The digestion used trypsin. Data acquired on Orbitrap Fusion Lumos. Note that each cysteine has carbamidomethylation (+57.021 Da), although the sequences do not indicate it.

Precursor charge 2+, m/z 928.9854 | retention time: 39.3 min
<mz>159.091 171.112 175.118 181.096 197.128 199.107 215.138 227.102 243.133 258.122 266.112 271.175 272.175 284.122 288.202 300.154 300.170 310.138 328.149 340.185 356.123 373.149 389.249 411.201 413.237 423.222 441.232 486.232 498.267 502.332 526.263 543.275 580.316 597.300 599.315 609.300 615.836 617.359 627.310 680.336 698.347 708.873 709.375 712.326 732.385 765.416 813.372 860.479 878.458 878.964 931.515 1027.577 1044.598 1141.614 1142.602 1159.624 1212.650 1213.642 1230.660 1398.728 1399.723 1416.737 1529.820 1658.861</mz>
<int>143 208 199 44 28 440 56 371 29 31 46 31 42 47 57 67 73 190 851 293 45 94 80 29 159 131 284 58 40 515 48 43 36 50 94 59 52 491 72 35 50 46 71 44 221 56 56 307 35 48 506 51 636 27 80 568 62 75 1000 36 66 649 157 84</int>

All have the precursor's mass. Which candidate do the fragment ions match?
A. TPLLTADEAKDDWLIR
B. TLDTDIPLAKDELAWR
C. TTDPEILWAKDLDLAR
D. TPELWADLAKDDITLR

Choice D, TPELWADLAKDDITLR. Matched b and y ions by option: 5 for A, 3 for B, 2 for C and 25 for D.

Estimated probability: 99%
Annotated peaks:
159.091	Imm-W
171.112	a2
175.118	y1
181.096	b2-18
197.128	int. IT-18
199.107	b2
215.138	int. IT
227.102	int. PE
243.133	int. EL
258.122	int. WA
271.175	y2-17
272.175	int. LW-28
288.202	y2
300.154	a3
300.170	int. LW
310.138	b3-18
328.149	b3
340.185	int. PEL
373.149	int. WAD
389.249	y3
413.237	a4
423.222	b4-18
441.232	b4
486.232	int. LWAD
502.332	y4
526.263	int. PELW
580.316	y10^2+
597.300	int. PELWA
599.315	a5
609.300	b5-18
615.836	y11^2+
617.359	y5
627.310	b5
680.336	b6-18
698.347	b6
708.873	y12^2+
709.375	y12^2+ 13C
712.326	int. PELWAD
732.385	y6
765.416	y13^2+
813.372	b7
860.479	y7
878.458	y15^2+
878.964	y15^2+ 13C
931.515	y8
1027.577	y9-17
1044.598	y9
1141.614	y10-18
1142.602	y10-17
1159.624	y10
1212.650	y11-18
1213.642	y11-17
1230.660	y11
1398.728	y12-18
1399.723	y12-17
1416.737	y12
1529.820	y13
1658.861	y14